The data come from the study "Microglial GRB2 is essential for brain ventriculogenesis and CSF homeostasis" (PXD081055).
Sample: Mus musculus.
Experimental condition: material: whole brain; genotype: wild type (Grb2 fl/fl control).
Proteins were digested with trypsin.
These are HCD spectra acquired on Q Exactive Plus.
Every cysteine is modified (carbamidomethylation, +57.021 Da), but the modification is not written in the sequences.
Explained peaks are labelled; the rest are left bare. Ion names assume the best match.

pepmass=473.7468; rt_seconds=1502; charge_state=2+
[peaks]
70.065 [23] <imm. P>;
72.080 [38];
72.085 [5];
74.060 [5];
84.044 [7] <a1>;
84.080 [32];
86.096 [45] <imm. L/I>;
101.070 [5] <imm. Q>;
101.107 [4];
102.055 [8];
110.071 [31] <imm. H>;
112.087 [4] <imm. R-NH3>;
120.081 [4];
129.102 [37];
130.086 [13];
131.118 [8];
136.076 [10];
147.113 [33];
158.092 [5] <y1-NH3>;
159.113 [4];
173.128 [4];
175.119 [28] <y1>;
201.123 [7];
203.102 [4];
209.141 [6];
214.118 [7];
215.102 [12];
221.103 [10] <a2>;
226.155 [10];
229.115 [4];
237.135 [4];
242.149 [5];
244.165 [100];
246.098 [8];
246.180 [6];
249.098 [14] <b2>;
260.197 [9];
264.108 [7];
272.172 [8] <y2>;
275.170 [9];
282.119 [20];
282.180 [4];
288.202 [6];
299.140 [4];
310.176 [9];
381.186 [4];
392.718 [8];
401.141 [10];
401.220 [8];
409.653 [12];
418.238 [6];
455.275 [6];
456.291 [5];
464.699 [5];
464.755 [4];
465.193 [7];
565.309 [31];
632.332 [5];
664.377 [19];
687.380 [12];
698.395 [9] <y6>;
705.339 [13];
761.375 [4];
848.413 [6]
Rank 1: (pyro)-QHGQQLPR - 75%; alternatively GSHVFTAAR at M+1 - 10%
The fragments do not clearly separate these candidates.